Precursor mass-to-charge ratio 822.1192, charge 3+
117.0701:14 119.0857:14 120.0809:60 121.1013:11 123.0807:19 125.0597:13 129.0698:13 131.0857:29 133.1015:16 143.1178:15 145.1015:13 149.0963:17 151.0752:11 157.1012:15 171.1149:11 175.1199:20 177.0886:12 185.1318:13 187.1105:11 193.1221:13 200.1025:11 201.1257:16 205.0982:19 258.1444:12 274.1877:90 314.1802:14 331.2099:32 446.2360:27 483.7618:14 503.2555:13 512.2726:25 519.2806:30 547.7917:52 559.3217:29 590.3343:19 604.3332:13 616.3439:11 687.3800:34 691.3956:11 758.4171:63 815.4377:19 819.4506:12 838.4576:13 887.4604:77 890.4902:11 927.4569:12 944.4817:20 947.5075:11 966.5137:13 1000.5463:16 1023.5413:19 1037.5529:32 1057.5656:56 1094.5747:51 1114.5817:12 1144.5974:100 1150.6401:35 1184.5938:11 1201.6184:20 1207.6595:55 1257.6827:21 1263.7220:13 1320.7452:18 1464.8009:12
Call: FGAQLAH(+57.02)IQALISGIEAQLGDVR 0.30
Peak annotations: 175.12 (y1) | 274.19 (y2) | 446.24 (y4) | 559.32 (y5) | 687.38 (y6) | 758.42 (y7) | 887.46 (y8) | 1000.55 (y9) | 1057.57 (y10) | 1144.60 (y11) | 1257.68 (y12) | 205.10 (b2) | 1023.54 (b9) | 512.27 (b9++) | 1094.57 (b10) | 547.79 (b10++) | 1207.66 (b11) | 604.33 (b11++) | 1320.75 (b12) | 1464.80 (b14) | 143.12 (int. GI-CO) | 171.11 (int. GI) | 200.10 (int. AQ) | 201.13 (int. IS) | 258.14 (int. ISG) | 120.08 (imm(F))

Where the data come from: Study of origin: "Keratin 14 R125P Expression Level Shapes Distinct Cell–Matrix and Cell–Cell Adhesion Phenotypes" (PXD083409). The origin of the sample is Homo sapiens. Experimental condition: material: integrin adhesion complexes from keratinocytes; time: 72 h culture; extract: DTBP-crosslinked integrin adhesion complex isolation, in-gel trypsin digestion. Cleaved with trypsin. Acquisition was done on Q Exactive HF.